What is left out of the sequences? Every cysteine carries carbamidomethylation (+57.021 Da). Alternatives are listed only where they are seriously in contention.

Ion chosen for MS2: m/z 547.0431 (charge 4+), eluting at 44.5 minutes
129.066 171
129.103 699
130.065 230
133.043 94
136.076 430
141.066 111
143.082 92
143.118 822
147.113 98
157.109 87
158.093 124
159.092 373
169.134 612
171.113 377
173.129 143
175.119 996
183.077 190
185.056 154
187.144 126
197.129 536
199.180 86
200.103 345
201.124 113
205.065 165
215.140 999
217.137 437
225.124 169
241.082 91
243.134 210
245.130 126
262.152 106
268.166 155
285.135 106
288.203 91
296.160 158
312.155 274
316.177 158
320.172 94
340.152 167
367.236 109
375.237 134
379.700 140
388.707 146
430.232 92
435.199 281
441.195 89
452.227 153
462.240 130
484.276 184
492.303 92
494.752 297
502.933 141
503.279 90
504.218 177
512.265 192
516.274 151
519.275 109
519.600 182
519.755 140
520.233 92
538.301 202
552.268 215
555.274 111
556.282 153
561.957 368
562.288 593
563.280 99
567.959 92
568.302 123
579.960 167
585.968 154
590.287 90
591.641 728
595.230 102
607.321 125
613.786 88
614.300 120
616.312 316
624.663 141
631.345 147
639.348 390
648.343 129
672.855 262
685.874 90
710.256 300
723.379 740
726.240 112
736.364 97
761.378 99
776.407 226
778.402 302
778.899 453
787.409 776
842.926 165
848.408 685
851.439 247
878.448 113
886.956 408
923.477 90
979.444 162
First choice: Q(deam)LAVAQQTLKN(deam)ELDRYHR
Probability: 95%
Could also be: none in contention
Modified residues: deamidation on Q1 and deamidation on N11
Precursor mass error: +6.7 ppm
Matched intensity: 40%
From protein: Filensin (BFSP1, Q12934)
Protein positions: 294-311
Protein's organism: Homo sapiens
Precursor neutral mass: 2184.143 Da
Residues the ladder does not order: Q1-L2, L13-D14, R15-H17
Peak identities: 175.12 is y1 | 631.35 is y4 | 316.18 is y4++ | 430.23 is y6++ | 494.75 is y7++ | 552.27 is y8++ | 616.31 is y9++ | 672.86 is y10++ | 723.38 is y11++ | 787.41 is y12++ | 851.44 is y13++ | 567.96 is y13+++ | 886.96 is y14++ | 591.64 is y14+++ | 624.66 is y15+++ | 648.34 is y16+++ | 243.13 is b2 | 484.28 is b5 | 157.11 is y1-H2O | 158.09 is y1-NH3 | 778.40 is y12-H2O++ | 778.90 is y12-NH3++ | 842.93 is y13-NH3++ | 878.45 is y14-NH3++ | 225.12 is b2-H2O | 296.16 is b3-H2O | 215.14 is a2 | 435.20 is int DRY | 136.08 is imm(Y)

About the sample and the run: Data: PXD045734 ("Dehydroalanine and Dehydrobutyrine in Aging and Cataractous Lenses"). Taxon: Homo sapiens. Sample details: material: lens fiber cells; extract: urea-insoluble fraction; lens region: cortex. For digestion, trypsin was used. Note that the data were acquired on Q Exactive with HCD fragmentation.